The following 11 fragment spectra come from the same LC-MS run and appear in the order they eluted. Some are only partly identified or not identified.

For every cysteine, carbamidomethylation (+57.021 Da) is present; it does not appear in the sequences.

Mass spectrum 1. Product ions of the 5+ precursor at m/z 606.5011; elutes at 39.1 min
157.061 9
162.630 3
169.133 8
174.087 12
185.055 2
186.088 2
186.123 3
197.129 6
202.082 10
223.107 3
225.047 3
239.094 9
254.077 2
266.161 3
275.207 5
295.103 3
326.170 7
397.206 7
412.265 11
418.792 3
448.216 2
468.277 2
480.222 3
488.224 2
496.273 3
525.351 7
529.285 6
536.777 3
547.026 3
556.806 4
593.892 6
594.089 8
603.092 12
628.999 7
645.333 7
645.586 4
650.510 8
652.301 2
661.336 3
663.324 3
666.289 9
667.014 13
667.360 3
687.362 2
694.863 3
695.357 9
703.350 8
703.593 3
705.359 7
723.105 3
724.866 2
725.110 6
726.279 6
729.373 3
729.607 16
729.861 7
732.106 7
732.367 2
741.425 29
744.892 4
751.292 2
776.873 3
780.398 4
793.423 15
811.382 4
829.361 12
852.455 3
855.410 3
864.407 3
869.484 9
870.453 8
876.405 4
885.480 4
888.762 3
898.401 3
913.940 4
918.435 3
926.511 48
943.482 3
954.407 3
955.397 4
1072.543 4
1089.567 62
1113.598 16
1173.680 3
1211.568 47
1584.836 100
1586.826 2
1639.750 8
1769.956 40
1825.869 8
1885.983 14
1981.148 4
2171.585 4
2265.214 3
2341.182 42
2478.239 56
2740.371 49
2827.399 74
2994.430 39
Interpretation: NSSYVHGGLDNN[+0.9840]GKPVEAVYGQSEIHKK, 85%; NSSYVHGGLDN[+0.9840]NGKPVEAVYGQSEIHKK, 10%
These differ only in where the modification sits.
PTMs: deamidation on N12
Chemical formula: C131H202N38O45
Theoretical neutral mass: 3027.4686 Da
Intensity explained: 62%
Bond coverage: 17 of 27
Peak assignments for the leading candidate: y(2) at 275.207; y(3) at 412.265; y(4) at 525.351; y(6) at 741.425; y(7) at 869.484; y(8) at 926.511; y(9) at 1089.567; y(12)++ at 694.863; y(14) at 1584.836; y(16) at 1769.956; y(16)++ at 885.480; y(17)+++ at 628.999; y(18)+++ at 667.014; y(19)+++ at 705.359; y(22) at 2341.182; y(23) at 2478.239; y(25) at 2740.371; y(26) at 2827.399; b(2) at 202.082; y(7)-NH3 at 852.455; y(9)-NH3 at 1072.543; y(9)-NH3++ at 536.777; b(2)-NH3 at 185.055; b(9)-NH3 at 898.401; b(17)-H2O++ at 876.405; a(2) at 174.087; precursor-NH3^5 at 603.092; int. PV-CO at 169.133; int. GQ at 186.088; int. GK at 186.123; int. PV at 197.129; int. HK at 266.161; int. PVE at 326.170; int. PVEA at 397.206; int. VYGQ at 448.216; int. PVEAV at 496.273

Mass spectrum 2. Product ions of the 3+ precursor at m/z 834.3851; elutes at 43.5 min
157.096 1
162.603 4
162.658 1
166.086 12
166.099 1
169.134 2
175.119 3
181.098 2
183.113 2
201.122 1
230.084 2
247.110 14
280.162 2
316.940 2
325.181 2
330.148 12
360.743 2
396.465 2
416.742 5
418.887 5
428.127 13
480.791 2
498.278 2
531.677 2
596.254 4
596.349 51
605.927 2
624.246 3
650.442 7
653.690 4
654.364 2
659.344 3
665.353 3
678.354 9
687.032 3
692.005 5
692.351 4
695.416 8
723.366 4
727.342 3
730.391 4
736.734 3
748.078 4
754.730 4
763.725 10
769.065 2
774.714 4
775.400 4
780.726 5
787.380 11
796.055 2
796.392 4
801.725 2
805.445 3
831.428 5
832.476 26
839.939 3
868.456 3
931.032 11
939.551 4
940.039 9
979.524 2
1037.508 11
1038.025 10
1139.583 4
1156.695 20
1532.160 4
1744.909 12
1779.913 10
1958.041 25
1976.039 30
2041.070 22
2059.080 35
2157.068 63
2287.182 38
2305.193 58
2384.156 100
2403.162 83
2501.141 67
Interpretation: VM[+15.9949]T[+79.9663]PVTS[+79.9663]GKTS[+79.9663]PVKHVPQPVR, 75%; VM[+15.9949]T[+79.9663]PVTSGKT[+79.9663]S[+79.9663]PVKHVPQPVR, 10%; VM[+15.9949]T[+79.9663]PVTS[+79.9663]GKT[+79.9663]SPVKHVPQPVR, 10%
These differ only in where the modification sits.
Peak assignments for the leading candidate: y(1) at 175.119; y(5) at 596.349; y(6) at 695.416; y(7) at 832.476; y(7)++ at 416.742; y(8)++ at 480.791; y(10) at 1156.695; y(14)++ at 805.445; y(18)++ at 1037.508; b(2) at 247.110; b(3) at 428.127; b(5) at 624.246; y(15)-H3PO4++ at 839.939; y(16)-H3PO4 at 1779.913; y(18)-H3PO4 at 1976.039; y(19)-H3PO4 at 2157.068; b(2)-CH4SO at 183.113; b(3)-H3PO4 at 330.148; a(5) at 596.254; precursor-H3PO4+++ at 801.725; precursor at 2501.141

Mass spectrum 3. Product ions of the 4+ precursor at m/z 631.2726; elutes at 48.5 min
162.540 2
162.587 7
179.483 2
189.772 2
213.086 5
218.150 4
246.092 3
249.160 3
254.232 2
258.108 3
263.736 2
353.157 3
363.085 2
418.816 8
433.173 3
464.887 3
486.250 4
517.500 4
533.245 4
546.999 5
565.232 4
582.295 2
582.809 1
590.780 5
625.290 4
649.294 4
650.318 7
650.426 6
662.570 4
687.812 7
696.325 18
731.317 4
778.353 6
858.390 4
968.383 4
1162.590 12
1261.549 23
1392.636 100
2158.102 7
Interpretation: MNYTAEQEYPDLSQHNN[+0.9840]HMAK, 45%; MNYTAEQEYPDLSQHN[+0.9840]NHMAK, 35%; MNYTAEQEYPDLSQ[+0.9840]HNNHMAK, 5%
These differ only in where the modification sits.
Peak assignments for the leading candidate: y(2) at 218.150; y(4) at 486.250; y(10)++ at 590.780; y(12) at 1392.636; y(12)+++ at 464.887; y(13)++ at 778.353; b(2) at 246.092; y(12)-H2O++ at 687.812; precursor++ at 1261.549; int. PD at 213.086; int. EQ at 258.108; int. SQH at 353.157

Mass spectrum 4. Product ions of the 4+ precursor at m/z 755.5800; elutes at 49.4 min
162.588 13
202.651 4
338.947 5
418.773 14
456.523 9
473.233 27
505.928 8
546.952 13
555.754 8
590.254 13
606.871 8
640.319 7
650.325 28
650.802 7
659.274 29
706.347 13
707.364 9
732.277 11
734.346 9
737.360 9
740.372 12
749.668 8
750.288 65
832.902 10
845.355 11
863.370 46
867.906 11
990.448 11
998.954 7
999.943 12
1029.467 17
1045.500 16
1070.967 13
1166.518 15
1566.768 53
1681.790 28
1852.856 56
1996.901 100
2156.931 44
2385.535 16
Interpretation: HTSYTCICGSGNN[+0.9840]SSILHYGHAGAPNDK, 50%; HTSYTCICGSGN[+0.9840]NSSILHYGHAGAPNDK, 35%; something unlisted, 15%
These differ only in where the modification sits.
Peak assignments for the leading candidate: y(4) at 473.233; y(10) at 1029.467; y(11) at 1166.518; y(12)++ at 640.319; y(14)++ at 740.372; y(15) at 1566.768; y(16) at 1681.790; y(18) at 1852.856; y(20) at 1996.901; y(20)++ at 998.954; y(21) at 2156.931; b(5) at 590.254; b(6) at 750.288; b(7) at 863.370; y(20)-NH3++ at 990.448; b(6)-H2O at 732.277; b(7)-H2O at 845.355

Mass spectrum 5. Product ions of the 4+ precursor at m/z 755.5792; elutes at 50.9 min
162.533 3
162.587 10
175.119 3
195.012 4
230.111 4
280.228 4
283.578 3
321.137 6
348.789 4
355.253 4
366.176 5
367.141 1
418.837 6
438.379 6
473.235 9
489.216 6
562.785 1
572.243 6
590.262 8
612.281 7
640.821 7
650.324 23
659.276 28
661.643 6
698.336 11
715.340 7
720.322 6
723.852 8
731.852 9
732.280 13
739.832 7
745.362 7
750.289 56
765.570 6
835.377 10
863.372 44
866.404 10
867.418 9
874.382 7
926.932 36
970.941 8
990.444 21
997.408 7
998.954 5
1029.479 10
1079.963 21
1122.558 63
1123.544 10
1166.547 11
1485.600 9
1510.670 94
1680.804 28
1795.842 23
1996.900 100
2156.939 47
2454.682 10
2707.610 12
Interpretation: HTSYTCICGSGN[+0.9840]NSSILHYGHAGAPNDK, 55%; HTSYTCICGSGNN[+0.9840]SSILHYGHAGAPNDK, 30%; something unlisted, 15%
These differ only in where the modification sits.
Peak assignments for the leading candidate: y(4) at 473.235; y(9) at 866.404; y(10) at 1029.479; y(11) at 1166.547; y(16) at 1680.804; y(17) at 1795.842; y(18)++ at 926.932; y(20) at 1996.900; y(20)++ at 998.954; y(21) at 2156.939; b(4) at 489.216; b(5) at 590.262; b(6) at 750.289; b(7) at 863.372; y(14)-NH3++ at 731.852; y(20)-NH3++ at 990.444; b(5)-H2O at 572.243; b(6)-H2O at 732.280; a(7) at 835.377

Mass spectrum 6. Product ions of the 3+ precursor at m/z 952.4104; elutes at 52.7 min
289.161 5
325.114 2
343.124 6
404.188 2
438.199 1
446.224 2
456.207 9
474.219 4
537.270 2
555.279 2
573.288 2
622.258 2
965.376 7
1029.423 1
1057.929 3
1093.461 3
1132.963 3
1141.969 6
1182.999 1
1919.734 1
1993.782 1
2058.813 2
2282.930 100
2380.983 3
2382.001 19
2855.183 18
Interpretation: DGSTIVPAGHGSDYEEFKSQCADDNR, 90%
PTMs: only the fixed ones
Chemical formula: C117H175N35O47S
Theoretical neutral mass: 2854.2100 Da
Intensity explained: 84%
Bond coverage: 8 of 25
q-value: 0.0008
Peak assignments: y(2) at 289.161; y(3) at 404.188; y(8) at 965.376; y(9) at 1093.461; y(17)++ at 1029.423; y(18)++ at 1057.929; y(20) at 2282.930; y(20)++ at 1141.969; y(21) at 2382.001; b(5) at 474.219; b(6) at 573.288; y(20)-H2O++ at 1132.963; y(21)-NH3++ at 1182.999; b(4)-H2O at 343.124; b(5)-H2O at 456.207; b(6)-H2O at 555.279; a(5) at 446.224

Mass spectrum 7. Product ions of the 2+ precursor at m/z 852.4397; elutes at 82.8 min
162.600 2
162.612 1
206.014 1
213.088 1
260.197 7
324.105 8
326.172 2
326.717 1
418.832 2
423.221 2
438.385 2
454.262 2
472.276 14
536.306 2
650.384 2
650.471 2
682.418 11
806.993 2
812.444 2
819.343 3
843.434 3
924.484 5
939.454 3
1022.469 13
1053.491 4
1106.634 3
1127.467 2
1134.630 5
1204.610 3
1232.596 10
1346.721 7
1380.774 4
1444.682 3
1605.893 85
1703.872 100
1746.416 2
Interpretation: RS[+79.9663]PTSLSAAAPLPDLK, 85%; something unlisted, 15%
PTMs: phosphorylation on S2
Chemical formula: C71H123N20O26P
Theoretical neutral mass: 1702.8655 Da
Intensity explained: 62%
Bond coverage: 4 of 15
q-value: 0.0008
Peak assignments: y(2) at 260.197; y(4) at 472.276; y(6) at 682.418; y(14) at 1380.774; b(2) at 324.105; b(10) at 1022.469; b(12) at 1232.596; b(14) at 1444.682; y(4)-H2O at 454.262; b(10)-H3PO4 at 924.484; b(12)-H3PO4 at 1134.630; b(14)-H3PO4 at 1346.721; a(12) at 1204.610; precursor-H2O++ at 843.434; precursor at 1703.872; int. LPD at 326.172; int. PLPD at 423.221; int. PLPDL at 536.306

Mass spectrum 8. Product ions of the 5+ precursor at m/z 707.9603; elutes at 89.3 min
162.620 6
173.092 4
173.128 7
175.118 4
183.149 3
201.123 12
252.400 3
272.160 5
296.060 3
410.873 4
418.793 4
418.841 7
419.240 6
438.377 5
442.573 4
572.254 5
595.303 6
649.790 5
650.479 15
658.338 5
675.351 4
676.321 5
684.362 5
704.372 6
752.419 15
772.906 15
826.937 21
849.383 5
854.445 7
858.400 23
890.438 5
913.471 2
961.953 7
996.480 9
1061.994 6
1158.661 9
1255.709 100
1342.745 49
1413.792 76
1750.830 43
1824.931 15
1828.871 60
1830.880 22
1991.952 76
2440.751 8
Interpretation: none found

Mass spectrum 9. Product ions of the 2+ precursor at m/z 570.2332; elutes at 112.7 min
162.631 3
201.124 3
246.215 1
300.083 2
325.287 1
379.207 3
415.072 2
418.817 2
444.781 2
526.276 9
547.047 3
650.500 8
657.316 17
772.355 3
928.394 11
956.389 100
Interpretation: ISS[+79.9663]DMFFGR, 85%; IS[+79.9663]SDMFFGR, 10%
These differ only in where the modification sits.
PTMs: phosphorylation on S3
Chemical formula: C47H71N12O17PS
Theoretical neutral mass: 1138.4518 Da
Intensity explained: 27%
Bond coverage: 5 of 8
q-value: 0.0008
Peak assignments for the leading candidate: y(3) at 379.207; y(4) at 526.276; y(5) at 657.316; y(6) at 772.355; b(2) at 201.124; y(8)-H3PO4 at 928.394

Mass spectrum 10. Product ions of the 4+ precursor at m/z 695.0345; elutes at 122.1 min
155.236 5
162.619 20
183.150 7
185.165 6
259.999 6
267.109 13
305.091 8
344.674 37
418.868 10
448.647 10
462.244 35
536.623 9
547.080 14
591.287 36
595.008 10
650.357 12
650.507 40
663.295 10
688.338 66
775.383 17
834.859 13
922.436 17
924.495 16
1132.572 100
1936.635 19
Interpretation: DPYHS[+79.9663]DEEYYEHPLFSPEWTR, 65%; DPYHSDEEY[+79.9663]YEHPLFSPEWTR, 10%; DPY[+79.9663]HSDEEYYEHPLFSPEWTR, 5%; DPYHSDEEYY[+79.9663]EHPLFSPEWTR, 5%
These differ only in where the modification sits.
Peak assignments for the leading candidate: y(3) at 462.244; y(4) at 591.287; y(5) at 688.338; y(5)++ at 344.674; y(7) at 922.436; y(9) at 1132.572; int. EH at 267.109

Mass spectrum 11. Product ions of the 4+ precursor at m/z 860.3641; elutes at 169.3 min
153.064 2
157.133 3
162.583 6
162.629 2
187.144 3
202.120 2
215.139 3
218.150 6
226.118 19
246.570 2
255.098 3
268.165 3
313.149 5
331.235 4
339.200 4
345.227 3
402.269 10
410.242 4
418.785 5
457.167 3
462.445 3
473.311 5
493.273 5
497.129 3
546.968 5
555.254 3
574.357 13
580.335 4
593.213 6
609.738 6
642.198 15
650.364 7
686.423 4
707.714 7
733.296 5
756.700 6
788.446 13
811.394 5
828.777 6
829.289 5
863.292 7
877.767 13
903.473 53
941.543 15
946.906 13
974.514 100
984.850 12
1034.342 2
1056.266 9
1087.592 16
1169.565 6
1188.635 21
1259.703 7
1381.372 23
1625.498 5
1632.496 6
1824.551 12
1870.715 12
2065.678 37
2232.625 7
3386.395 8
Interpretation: HSHM[+15.9949]S[+79.9663]SS[+79.9663]GS[+79.9663]INMLESPQLATLADDVTAALAK, 15%; HSHM[+15.9949]S[+79.9663]S[+79.9663]SGS[+79.9663]INMLESPQLATLADDVTAALAK, 15%; HSHM[+15.9949]SS[+79.9663]S[+79.9663]GS[+79.9663]INMLESPQLATLADDVTAALAK, 15%; HSHM[+15.9949]S[+79.9663]S[+79.9663]S[+79.9663]GSINMLESPQLATLADDVTAALAK, 10%; something unlisted, 45%
These differ only in where the modification sits.
Peak assignments for the leading candidate: y(2) at 218.150; y(3) at 331.235; y(4) at 402.269; y(5) at 473.311; y(6) at 574.357; y(8) at 788.446; y(9) at 903.473; y(10) at 974.514; y(11) at 1087.592; y(12) at 1188.635; y(13) at 1259.703; b(4)++ at 255.098; b(11) at 1381.372; b(12)++ at 756.700; b(13) at 1625.498; b(14)++ at 877.767; b(9)-H3PO4 at 1056.266; b(11)-H3PO4++ at 642.198; b(12)-H3PO4++ at 707.714; b(14)-H3PO4++ at 828.777; b(15)-NH3 at 1824.551; b(17)-H3PO4++ at 984.850; int. TL-CO at 187.144; int. TL at 215.139; int. PQ at 226.118; int. SPQ at 313.149; int. PQL at 339.200; int. PQLA at 410.242

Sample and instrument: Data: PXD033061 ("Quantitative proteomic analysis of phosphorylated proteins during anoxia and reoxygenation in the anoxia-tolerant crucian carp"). Sample source (organism): Carassius carassius. Digestion enzyme: trypsin. Source instrument: Q Exactive.